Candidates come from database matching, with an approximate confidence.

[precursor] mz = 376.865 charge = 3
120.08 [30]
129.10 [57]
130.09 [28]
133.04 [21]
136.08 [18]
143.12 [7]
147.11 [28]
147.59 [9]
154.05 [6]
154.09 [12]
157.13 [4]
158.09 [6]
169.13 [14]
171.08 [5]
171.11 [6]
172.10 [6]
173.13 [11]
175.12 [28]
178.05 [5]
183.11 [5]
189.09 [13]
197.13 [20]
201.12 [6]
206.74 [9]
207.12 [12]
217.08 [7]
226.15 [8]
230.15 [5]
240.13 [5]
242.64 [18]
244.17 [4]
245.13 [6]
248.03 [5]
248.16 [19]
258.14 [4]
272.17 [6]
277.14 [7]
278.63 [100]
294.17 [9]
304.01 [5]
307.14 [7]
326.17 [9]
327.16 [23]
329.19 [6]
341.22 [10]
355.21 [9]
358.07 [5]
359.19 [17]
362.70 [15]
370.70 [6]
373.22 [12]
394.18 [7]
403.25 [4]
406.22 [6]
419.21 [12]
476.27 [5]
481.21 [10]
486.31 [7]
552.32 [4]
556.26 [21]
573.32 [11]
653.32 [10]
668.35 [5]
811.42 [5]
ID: HRFDPVETK
Chance of being right: 0.99
Other possibilities: none close
Mods: none; Formula: C50H77N15O15; Monoisotopic mass: 1127.5724 Da; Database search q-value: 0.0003; Neutral mass: 1127.573 Da
Annotated peaks:
120.08 [30] imm F
129.10 [57] y1-H2O
130.09 [28] y1-NH3
133.04 [21] ?
136.08 [18] ?
143.12 [7] ?
147.11 [28] y1
147.59 [9] b2^2
154.05 [6] ?
154.09 [12] ?
157.13 [4] ?
158.09 [6] ?
169.13 [14] int. PV-CO
171.08 [5] ?
171.11 [6] ?
172.10 [6] ?
173.13 [11] ?
175.12 [28] ?
178.05 [5] ?
183.11 [5] ?
189.09 [13] ?
197.13 [20] int. PV
201.12 [6] ?
206.74 [9] ?
207.12 [12] ?
217.08 [7] ?
226.15 [8] ?
230.15 [5] y2-H2O
240.13 [5] ?
242.64 [18] ?
244.17 [4] ?
245.13 [6] ?
248.03 [5] ?
248.16 [19] y2
258.14 [4] ?
272.17 [6] ?
277.14 [7] b2-NH3
278.63 [100] b4^2
294.17 [9] b2
304.01 [5] ?
307.14 [7] ?
326.17 [9] int. PVE
327.16 [23] b5^2
329.19 [6] ?
341.22 [10] ?
355.21 [9] ?
358.07 [5] ?
359.19 [17] y3-H2O
362.70 [15] ?
370.70 [6] ?
373.22 [12] ?
394.18 [7] ?
403.25 [4] ?
406.22 [6] ?
419.21 [12] int. RFD
476.27 [5] y4
481.21 [10] ?
486.31 [7] ?
552.32 [4] ?
556.26 [21] b4
573.32 [11] y5
653.32 [10] b5
668.35 [5] ?
811.42 [5] ?

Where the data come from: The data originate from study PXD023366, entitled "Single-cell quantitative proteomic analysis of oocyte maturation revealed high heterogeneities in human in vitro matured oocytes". This sample is of Homo sapiens origin. For digestion, trypsin was used. Tandem mass spectra were obtained on Q Exactive HF by means of HCD fragmentation.